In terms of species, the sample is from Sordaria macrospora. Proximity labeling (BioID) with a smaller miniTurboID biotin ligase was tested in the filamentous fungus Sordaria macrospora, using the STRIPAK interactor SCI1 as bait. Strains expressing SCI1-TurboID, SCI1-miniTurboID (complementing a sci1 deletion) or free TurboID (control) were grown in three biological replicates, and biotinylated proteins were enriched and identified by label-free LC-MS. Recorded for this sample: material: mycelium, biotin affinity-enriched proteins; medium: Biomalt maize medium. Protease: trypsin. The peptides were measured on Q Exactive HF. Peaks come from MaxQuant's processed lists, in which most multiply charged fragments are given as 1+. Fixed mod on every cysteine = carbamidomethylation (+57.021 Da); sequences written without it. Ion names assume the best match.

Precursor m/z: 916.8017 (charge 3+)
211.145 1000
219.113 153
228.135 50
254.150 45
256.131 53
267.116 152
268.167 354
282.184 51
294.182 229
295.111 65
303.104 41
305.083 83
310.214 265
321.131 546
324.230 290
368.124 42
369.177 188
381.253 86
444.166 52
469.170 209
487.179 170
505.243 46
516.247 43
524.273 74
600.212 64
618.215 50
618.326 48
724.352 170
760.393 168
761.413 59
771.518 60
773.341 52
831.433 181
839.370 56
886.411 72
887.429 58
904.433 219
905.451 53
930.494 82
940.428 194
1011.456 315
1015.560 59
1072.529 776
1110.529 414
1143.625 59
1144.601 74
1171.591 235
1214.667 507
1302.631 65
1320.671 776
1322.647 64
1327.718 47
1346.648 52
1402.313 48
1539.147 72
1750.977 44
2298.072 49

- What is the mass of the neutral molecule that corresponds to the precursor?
  Using (m/z − 1.00728) × 3, the mass is 2747.383 Da.

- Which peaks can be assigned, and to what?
  y2 +FK	294.18
y4 +TE	524.27
y6 +AE	724.35
y7 +D	839.37
y8 +T	940.43
y9 +A	1011.46
y10 +V	1110.53
y12 +PI	1320.67
b2 +IP	211.15
b3 +G	268.17
b9	904.43
b11 +PA	1072.53
b12 +V	1171.59
internal PGV	254.15
internal SPA	256.13
internal API	282.18
internal PIV	310.21
internal PGVD	369.18
internal APIV	381.25
internal PGVDF	516.25

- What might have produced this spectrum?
  #1 IPGVDFSTSPAVVSAPIVATDAETEFK 99%

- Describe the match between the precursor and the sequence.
  Error in ppm: -2.6 (calculated m/z 916.8041).

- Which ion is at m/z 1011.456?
  m/z 1011.456: y9, the last 9 residues (ATDAETEFK), charge 1+.

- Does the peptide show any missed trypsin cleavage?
  No missed sites.